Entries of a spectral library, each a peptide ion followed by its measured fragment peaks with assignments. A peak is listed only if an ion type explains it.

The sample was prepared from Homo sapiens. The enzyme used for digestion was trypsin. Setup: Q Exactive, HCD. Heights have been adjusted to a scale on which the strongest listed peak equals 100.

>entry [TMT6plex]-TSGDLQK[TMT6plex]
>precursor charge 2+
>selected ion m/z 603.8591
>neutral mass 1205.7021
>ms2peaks
230.17;100 (cleaved tag),
303.22;4 (a_1),
331.22;4 (b_1),
376.28;23 (y_1),
504.33;11 (y_2),
590.30;26 (b_4),
594.85;5 (prec-H2O^2+),
617.42;20 (y_3),
789.47;4 (y_5),
831.44;11 (b_6),
876.49;6 (y_6)
Certainty: good

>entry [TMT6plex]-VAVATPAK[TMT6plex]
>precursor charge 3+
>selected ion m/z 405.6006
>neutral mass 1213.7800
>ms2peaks
141.10;9 (int(PA-CO)),
169.10;4 (int(PA)),
230.17;42 (cleaved tag),
272.69;25 (y_3^2+),
301.24;17 (a_1),
329.24;36 (b_1),
358.26;16 (y_1-H2O),
372.28;8 (a_2),
376.28;65 (y_1),
400.28;100 (b_2),
429.30;11 (y_2-H2O),
447.31;99 (y_2),
471.35;15 (a_3),
499.34;97 (b_3),
542.39;5 (a_4),
544.37;60 (y_3),
570.38;62 (b_4),
627.40;7 (y_4-H2O),
643.44;4 (a_5),
653.42;5 (b_5-H2O),
671.43;6 (b_5)
Certainty: firm

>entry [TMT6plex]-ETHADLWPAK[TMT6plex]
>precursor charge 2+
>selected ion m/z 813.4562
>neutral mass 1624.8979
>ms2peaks
230.17;51 (cleaved tag),
359.21;19 (b_1),
376.28;34 (y_1),
392.20;8 (b_5^2+),
460.26;21 (b_2),
544.37;100 (y_3),
569.32;8 (a_3),
597.32;8 (b_3),
668.36;8 (b_4),
730.44;11 (y_4),
783.38;80 (b_5),
843.53;7 (y_5),
896.47;8 (b_6),
1054.55;10 (a_7),
1082.55;21 (b_7)
Certainty: firm

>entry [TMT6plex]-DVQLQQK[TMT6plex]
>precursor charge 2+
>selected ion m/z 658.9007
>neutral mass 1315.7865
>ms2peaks
230.17;100 (cleaved tag),
345.20;62 (b_1),
376.28;49 (y_1),
416.27;22 (a_2),
444.27;33 (b_2),
487.31;42 (y_2-NH3),
504.33;19 (y_2),
544.33;15 (a_3),
572.32;55 (b_3),
615.36;10 (y_3-NH3),
632.39;24 (y_3),
650.39;15 (prec-NH3^2+),
685.41;28 (b_4),
745.48;22 (y_4),
813.47;27 (b_5),
873.53;14 (y_5),
941.52;11 (b_6),
972.60;16 (y_6)
Certainty: firm

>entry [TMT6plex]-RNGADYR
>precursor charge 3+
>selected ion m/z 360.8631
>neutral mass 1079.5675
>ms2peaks
136.08;21 (Y immonium),
158.09;10 (y_1-NH3),
175.12;29 (y_1),
193.64;7 (b_1^2+),
230.17;48 (cleaved tag),
270.66;7 (b_3-NH3^2+),
279.17;5 (b_3^2+),
321.16;15 (y_2-NH3),
338.18;100 (y_2),
372.20;60 (b_5^2+),
453.21;19 (y_3),
483.29;6 (b_2-NH3),
540.31;19 (b_3-NH3)
Certainty: good

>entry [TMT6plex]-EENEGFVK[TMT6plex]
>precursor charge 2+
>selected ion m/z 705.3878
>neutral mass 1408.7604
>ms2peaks
230.17;100 (cleaved tag),
331.22;29 (a_1),
359.21;33 (b_1),
376.28;58 (y_1),
460.26;11 (a_2),
475.34;25 (y_2),
488.25;26 (b_2),
574.31;5 (a_3),
602.30;21 (b_3),
622.41;6 (y_3),
679.43;30 (y_4),
696.38;12 (prec-H2O^2+),
696.88;12 (prec-H2O^2+ 13C),
703.34;16 (a_4),
731.34;23 (b_4),
788.36;24 (b_5),
808.48;12 (y_5),
907.44;17 (a_6),
922.52;9 (y_6),
935.43;35 (b_6),
1033.55;4 (y_7-H2O),
1034.50;22 (b_7),
1051.57;18 (y_7)
Certainty: firm